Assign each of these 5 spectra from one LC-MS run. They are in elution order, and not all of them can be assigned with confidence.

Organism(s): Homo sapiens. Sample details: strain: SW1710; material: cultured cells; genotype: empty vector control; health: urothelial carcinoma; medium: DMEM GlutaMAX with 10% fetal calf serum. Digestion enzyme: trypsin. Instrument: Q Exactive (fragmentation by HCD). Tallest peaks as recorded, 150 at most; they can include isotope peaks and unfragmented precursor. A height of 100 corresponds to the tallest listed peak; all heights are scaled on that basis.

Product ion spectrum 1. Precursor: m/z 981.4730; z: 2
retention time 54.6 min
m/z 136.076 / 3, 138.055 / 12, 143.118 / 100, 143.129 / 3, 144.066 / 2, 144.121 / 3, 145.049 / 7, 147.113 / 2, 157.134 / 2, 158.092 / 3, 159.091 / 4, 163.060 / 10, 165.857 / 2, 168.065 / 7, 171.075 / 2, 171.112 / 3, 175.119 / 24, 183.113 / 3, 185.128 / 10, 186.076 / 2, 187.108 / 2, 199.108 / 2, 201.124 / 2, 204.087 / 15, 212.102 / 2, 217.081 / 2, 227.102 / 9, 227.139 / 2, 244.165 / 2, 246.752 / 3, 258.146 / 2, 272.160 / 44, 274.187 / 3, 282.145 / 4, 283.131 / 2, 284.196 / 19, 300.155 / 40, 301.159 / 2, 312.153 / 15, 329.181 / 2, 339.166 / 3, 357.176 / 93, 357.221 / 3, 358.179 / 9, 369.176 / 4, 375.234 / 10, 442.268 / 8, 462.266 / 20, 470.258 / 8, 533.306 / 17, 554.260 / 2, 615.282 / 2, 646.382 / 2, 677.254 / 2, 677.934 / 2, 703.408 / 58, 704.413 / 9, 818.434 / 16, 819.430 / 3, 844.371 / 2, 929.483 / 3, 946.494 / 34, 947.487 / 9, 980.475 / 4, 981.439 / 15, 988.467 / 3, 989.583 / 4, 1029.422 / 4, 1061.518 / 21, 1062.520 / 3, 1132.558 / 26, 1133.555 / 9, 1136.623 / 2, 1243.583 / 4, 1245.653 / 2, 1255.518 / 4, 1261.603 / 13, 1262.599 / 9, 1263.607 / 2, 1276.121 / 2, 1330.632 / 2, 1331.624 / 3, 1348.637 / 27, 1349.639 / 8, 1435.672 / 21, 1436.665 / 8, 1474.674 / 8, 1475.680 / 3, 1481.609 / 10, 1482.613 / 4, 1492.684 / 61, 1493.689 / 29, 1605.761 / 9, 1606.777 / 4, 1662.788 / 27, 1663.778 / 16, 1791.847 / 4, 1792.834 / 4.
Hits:
#1 (cam)-LEGLGSSEADQDGLASTVR (80%)
Labelled peaks: y1 175.119, y2 274.187, y3 375.234, y4 462.266, y5 533.306, y6 646.382, y7 703.408, y8 818.434, y9 946.494, y10 1061.518, y11 1132.558, y12 1261.603, y13 1348.637, y14 1435.672, y15 1492.684, y16 1605.761, y17 1662.788, y18 1791.847, b1 171.112, b2 300.155, b3 357.176, b4 470.258, y1-NH3 158.092, y3-H2O 357.221, y12-H2O 1243.583, y13-H2O 1330.632, y15-H2O 1474.674, b2-H2O 282.145, b3-H2O 339.166, a1 143.118, a2 272.160, a3 329.181, a4 442.268, internal-LA-CO 157.134, internal-TV-H2O 183.113, internal-LA 185.128, internal-TV 201.124, internal-SE 217.081, internal-LGS 258.146, a1 isotope 144.121, b2 isotope 301.159, b3 isotope 358.179, y7 isotope 704.413, y8 isotope 819.430, y10 isotope 1062.520, y11 isotope 1133.555, y12 isotope 1262.599, y12 2nd isotope 1263.607, y13-H2O isotope 1331.624, y13 isotope 1349.639, y14 isotope 1436.665, y15-H2O isotope 1475.680, y15 isotope 1493.689, y16 isotope 1606.777, y17 isotope 1663.778

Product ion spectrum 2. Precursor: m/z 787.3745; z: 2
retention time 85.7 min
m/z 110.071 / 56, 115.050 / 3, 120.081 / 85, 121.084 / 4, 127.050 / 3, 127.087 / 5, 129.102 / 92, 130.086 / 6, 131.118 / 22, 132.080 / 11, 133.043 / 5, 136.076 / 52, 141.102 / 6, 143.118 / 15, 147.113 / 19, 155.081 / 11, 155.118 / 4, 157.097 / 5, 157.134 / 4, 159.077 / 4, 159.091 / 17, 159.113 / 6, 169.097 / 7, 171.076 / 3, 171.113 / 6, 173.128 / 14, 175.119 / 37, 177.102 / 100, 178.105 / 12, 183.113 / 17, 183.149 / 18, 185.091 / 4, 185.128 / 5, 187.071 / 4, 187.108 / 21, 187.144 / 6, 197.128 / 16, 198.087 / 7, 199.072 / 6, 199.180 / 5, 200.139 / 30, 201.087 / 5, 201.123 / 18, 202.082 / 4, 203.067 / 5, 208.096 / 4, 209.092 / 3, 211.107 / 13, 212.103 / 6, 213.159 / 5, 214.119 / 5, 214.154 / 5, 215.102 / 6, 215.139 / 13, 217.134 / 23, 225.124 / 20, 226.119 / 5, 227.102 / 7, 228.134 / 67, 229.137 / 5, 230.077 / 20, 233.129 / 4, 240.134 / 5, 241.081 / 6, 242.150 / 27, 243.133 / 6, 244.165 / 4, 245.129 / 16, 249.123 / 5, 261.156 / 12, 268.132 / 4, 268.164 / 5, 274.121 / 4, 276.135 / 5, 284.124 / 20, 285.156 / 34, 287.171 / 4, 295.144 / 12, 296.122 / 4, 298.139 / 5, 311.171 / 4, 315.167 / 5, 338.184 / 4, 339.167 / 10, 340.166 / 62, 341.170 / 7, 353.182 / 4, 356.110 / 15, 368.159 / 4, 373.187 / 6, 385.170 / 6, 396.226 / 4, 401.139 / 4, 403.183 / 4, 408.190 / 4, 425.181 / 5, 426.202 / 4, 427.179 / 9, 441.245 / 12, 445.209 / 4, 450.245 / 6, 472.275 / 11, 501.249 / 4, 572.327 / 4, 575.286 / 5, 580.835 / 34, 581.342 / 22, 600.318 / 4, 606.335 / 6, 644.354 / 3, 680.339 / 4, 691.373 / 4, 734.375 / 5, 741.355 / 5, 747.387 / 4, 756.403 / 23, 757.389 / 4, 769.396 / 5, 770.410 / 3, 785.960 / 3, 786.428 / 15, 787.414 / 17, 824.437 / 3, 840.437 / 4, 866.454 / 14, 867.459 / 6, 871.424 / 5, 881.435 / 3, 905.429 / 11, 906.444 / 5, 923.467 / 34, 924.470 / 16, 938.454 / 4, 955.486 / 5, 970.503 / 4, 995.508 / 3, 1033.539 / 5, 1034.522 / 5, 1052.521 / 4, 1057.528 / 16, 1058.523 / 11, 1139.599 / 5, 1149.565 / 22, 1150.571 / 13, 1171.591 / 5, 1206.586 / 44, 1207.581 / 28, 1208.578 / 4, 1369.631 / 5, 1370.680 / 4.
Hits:
#1 (cam)-FYGPEGPYGVFAGR (70%)
Labelled peaks: y1 175.119, y4 450.245, y6 606.335, y7 769.396, y8 866.454, y9 923.467, y10 1052.521, y11 1149.565, y11²⁺ 575.286, y12 1206.586, b2 368.159, b3 425.181, y9-NH3 906.444, a1 177.102, a2 340.166, internal-FAG 276.135, internal-GPE 284.124, imm(F) 120.081, imm(Y) 136.076, imm(F) isotope 121.084, a1 isotope 178.105, a2 isotope 341.170, y8 isotope 867.459, y9 isotope 924.470, y11 isotope 1150.571, y12 isotope 1207.581, y12 2nd isotope 1208.578

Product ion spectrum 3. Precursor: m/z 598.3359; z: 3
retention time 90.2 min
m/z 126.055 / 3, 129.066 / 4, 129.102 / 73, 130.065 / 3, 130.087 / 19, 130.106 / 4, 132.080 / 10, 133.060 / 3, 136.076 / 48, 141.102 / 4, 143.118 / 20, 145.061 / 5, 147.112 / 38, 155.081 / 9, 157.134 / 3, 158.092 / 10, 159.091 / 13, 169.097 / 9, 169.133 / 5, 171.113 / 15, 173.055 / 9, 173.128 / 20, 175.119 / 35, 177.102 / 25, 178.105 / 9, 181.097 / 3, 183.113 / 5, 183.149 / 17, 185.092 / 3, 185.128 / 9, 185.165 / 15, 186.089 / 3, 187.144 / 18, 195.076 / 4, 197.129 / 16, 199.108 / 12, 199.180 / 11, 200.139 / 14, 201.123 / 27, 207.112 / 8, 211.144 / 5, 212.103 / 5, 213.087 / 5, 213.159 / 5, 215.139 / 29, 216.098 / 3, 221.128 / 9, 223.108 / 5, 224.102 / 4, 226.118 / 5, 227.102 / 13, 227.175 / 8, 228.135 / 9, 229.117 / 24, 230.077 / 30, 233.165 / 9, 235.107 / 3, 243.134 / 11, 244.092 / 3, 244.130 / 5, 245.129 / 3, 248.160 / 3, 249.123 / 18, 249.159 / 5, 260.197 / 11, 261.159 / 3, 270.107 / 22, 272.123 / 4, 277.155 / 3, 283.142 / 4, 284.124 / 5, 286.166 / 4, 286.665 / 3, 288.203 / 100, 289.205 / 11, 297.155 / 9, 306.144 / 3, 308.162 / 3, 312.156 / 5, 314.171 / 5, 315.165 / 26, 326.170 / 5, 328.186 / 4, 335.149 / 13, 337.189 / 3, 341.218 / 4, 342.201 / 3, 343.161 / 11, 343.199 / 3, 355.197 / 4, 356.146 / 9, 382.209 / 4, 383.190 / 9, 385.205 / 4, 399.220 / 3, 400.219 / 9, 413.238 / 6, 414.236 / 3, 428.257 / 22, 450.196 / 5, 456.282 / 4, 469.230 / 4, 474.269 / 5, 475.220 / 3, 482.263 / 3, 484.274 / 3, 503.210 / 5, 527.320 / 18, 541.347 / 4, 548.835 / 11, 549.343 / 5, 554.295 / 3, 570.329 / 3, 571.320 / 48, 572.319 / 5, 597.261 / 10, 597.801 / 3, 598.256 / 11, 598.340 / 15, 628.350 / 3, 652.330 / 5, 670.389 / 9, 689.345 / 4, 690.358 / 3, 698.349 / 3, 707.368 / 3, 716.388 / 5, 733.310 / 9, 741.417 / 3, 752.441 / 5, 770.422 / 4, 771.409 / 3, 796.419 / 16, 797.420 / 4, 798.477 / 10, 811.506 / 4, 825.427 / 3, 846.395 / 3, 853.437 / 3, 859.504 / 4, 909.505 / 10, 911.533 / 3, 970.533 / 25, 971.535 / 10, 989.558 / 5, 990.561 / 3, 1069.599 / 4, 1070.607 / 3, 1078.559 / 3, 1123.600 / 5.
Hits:
#1 (cam)-LGSIAEIDLGVPPPVMK (40%)
Labelled peaks: y1 147.112, y4 474.269, y5 571.320, y5²⁺ 286.166, b1 171.113, b2 228.135, b3 315.165, b4 428.257, b7 741.417, y1-H2O 129.102, y1-NH3 130.087, y5-NH3 554.295, b3-H2O 297.155, a1 143.118, a2 200.139, y1-H2O isotope 130.106, y5²⁺ isotope 286.665, y5 isotope 572.319

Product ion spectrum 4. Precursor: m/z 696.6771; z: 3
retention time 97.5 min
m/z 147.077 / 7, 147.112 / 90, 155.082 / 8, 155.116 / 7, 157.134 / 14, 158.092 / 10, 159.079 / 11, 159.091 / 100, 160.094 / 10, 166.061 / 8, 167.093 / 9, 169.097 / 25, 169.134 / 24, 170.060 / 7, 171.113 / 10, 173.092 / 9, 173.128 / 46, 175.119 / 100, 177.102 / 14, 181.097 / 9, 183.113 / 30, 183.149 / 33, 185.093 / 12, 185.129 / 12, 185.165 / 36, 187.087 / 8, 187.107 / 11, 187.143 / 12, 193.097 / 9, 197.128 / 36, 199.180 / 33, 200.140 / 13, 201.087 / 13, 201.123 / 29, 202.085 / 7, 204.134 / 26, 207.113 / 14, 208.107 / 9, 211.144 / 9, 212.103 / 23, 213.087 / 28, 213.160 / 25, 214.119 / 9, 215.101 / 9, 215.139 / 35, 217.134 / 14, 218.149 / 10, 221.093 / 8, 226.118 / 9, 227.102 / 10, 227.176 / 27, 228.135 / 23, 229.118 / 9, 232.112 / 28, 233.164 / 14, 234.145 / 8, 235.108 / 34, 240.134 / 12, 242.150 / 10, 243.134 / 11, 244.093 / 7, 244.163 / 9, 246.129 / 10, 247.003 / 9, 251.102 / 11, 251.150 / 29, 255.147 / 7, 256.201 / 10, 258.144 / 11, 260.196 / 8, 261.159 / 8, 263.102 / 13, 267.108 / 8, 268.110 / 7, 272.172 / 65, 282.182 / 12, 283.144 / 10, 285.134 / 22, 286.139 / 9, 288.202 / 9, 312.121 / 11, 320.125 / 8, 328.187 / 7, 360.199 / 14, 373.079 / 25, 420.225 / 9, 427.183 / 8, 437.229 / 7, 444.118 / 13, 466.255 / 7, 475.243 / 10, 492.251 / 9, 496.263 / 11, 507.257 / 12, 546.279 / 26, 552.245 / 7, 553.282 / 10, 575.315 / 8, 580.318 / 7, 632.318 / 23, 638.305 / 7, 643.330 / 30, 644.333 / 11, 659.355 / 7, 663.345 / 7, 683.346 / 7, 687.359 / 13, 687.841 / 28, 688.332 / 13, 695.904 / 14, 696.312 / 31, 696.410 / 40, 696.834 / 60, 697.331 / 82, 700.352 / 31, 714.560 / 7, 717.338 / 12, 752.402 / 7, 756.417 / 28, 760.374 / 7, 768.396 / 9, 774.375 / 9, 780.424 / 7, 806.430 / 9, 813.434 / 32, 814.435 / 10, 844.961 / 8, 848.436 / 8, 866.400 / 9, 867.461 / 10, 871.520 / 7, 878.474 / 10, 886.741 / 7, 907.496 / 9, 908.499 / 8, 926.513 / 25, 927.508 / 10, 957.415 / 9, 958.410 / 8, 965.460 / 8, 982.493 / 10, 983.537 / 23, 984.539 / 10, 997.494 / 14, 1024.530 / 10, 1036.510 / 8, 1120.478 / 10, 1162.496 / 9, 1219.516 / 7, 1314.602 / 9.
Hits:
#1 FHDFLGDSWGILFSH(cam)PR (70%)
Labelled peaks: y1 175.119, y2 272.172, y3 466.255, y4 553.282, y5 700.352, y6 813.434, y7 926.513, y8 983.537, b2 285.134, b6 717.338, b10 1162.496, y1-NH3 158.092, y2-NH3 255.147, internal-LGD 286.139, imm(W) 159.091, imm(W) isotope 160.094, y6 isotope 814.435, y7 isotope 927.508, y8 isotope 984.539

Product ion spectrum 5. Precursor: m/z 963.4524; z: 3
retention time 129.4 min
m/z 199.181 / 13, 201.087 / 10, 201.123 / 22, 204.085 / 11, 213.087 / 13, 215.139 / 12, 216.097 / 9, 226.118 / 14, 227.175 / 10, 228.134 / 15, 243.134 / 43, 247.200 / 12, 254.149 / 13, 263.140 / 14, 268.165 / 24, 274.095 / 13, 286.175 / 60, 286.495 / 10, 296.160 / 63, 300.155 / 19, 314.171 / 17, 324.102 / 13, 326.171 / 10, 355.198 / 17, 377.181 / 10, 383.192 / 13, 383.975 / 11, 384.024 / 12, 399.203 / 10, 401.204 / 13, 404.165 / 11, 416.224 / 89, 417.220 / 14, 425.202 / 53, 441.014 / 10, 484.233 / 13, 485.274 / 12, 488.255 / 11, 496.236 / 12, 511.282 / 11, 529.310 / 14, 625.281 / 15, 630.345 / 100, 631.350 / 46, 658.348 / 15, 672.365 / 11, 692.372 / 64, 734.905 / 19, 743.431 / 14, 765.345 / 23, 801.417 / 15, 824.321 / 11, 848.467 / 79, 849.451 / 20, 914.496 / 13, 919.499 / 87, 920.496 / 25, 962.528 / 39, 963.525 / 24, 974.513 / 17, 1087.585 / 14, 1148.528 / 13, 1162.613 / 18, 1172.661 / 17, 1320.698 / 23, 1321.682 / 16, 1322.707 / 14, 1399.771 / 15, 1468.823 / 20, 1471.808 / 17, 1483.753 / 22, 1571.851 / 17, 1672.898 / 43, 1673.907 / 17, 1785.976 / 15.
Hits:
#1 EALEAES(-h2o)AWC(cam)YLYGTGSVAGVYLPGSR (40%)
#2 EALEAE(-h2o)SAWC(cam)YLYGTGSVAGVYLPGSR (40%)
#3 EALE(-h2o)AESAWC(cam)YLYGTGSVAGVYLPGSR (5%)
Positional isomers that this scan does not fully resolve.
Labelled peaks (first sequence): y4 416.224, y5 529.310, y6 692.372, y8 848.467, y9 919.499, y12 1162.613, y14 1320.698, y15 1483.753, b2 201.087, b3 314.171, y11-H2O 1087.585, b3-H2O 296.160, b4-H2O 425.202, b5-H2O 496.236, b6-H2O 625.281, b8-H2O 765.345, a3 286.175, internal-LE-CO 215.139, internal-GTG 216.097, internal-VAG 228.134, internal-LE 243.134, internal-VY 263.140, internal-LPG 268.165, internal-C(cam)Y 324.102, internal-LPGS 355.198, y9 isotope 920.496